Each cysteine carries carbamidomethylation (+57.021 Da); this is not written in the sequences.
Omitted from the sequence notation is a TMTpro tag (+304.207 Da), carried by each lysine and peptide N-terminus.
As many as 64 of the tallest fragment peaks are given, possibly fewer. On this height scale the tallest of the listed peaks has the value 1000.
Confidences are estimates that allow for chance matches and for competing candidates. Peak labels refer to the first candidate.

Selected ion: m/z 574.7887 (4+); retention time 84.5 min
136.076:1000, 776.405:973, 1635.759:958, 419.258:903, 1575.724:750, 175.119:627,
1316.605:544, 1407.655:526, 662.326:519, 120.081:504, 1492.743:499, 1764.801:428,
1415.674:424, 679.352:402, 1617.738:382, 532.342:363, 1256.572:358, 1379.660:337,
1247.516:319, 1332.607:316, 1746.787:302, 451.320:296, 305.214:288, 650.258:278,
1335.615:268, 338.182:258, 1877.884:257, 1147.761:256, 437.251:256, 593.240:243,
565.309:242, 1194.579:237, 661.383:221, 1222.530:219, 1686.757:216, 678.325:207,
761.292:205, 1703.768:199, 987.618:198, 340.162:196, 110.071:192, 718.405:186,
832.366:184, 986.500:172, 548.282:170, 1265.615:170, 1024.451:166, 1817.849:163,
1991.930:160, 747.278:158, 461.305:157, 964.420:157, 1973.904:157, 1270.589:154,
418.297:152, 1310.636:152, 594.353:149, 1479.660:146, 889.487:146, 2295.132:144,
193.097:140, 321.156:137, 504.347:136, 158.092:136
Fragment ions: none
Matches: no peptide assigned

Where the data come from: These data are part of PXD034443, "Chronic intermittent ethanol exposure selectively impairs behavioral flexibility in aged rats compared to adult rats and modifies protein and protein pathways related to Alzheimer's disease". Taxon: Rattus norvegicus. The sample: material: hippocampus; time: aged (70 weeks old at start); tmt mix: ethanol gavage and water gavage rats; fraction: 8. Digestion: trypsin. MS/MS acquired on Q Exactive HF.